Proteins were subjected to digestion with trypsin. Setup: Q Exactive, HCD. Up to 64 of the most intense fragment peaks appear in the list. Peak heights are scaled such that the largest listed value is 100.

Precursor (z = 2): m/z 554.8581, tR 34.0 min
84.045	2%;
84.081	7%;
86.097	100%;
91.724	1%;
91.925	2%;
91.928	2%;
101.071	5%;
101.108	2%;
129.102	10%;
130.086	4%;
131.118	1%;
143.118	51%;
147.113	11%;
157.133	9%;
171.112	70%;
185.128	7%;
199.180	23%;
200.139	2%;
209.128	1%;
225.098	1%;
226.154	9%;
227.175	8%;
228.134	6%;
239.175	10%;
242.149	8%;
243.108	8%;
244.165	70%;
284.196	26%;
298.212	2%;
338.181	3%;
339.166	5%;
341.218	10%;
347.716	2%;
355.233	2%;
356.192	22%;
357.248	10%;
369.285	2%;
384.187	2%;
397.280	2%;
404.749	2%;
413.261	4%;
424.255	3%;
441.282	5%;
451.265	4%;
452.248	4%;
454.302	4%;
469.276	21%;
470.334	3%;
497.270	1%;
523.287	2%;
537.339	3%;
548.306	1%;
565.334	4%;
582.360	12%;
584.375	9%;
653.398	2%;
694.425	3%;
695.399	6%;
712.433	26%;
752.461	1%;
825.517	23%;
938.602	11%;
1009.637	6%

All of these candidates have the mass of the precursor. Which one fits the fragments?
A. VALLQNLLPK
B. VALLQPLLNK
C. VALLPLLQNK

A
How many b and y ions match? 14 for A, 10 for B and 9 for C.

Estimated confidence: high
Explained peaks: y1 +K 147.11; y2 +P 244.17; y3 +L 357.25; y4 +L 470.33; y5 +N 584.38; y6 +Q 712.43; y7 +L 825.52; y7^2+ 413.26; y8 +L 938.60; y9 +A 1009.64; b2 +VA 171.11; b3 +L 284.20; b4 +L 397.28; b7 +QNL 752.46; y1-18 129.10; y1-17 130.09; y2-18 226.15; y7-17^2+ 404.75; a2 143.12; a4 369.29; internal AL-28 157.13; internal AL 185.13; internal LL-28 199.18; internal NL-28 200.14; internal LL 227.18; internal NL 228.13; internal LQ 242.15; internal QN 243.11; internal ALL 298.21; internal NLL 341.22; internal LLQ 355.23; internal LQN 356.19; internal LLQN 469.28; Q-17 immonium 84.05; K-17 immonium 84.08; L/I immonium 86.10; Q immonium 101.07; K immonium 101.11